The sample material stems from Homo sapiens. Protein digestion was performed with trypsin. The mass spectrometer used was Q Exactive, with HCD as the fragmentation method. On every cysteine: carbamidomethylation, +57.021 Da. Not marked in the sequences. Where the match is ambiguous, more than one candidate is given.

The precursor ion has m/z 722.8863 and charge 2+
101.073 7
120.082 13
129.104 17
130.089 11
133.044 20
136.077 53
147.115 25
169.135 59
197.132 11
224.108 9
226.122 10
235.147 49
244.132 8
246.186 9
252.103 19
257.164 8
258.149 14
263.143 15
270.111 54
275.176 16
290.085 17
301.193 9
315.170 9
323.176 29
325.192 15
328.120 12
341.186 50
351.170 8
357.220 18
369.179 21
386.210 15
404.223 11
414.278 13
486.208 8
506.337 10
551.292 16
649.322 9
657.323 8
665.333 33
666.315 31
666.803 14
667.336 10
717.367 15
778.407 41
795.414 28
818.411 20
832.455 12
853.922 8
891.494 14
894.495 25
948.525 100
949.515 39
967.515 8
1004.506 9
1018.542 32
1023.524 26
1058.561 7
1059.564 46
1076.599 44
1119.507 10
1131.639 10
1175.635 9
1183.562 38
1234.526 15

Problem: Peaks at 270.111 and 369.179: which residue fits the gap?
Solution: Gap of 99.068 observed, consistent with residue mass 99.068 for valine (V).

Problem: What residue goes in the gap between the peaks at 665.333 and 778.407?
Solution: The separation is 113.074, consistent with leucine or isoleucine (L/I) at residue mass 113.084.

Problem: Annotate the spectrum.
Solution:
y1 +K: 147.115
y2 +Q: 275.176
y3 +E: 404.223
y4 +F: 551.292
y5 +N: 665.333
y6 +I: 778.407
y7 +I: 891.494
y8 +G: 948.525
y9 +Q: 1076.599
y10 +V: 1175.635
b3 +DGP: 270.111
b4 +V: 369.179
b7 +QGI: 667.336
y1-H2O: 129.104
y1-NH3: 130.089
y2-H2O: 257.164
y2-NH3: 258.149
y3-H2O: 386.210
y9-H2O: 1058.561
y9-NH3: 1059.564
b3-H2O: 252.103
b4-H2O: 351.170
b7-H2O: 649.322
b10-H2O: 1023.524
a4: 341.186
int(PVQ): 325.192
imm Q: 101.073
imm F: 120.082

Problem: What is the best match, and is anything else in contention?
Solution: DGPVQGIINFEQK [99%]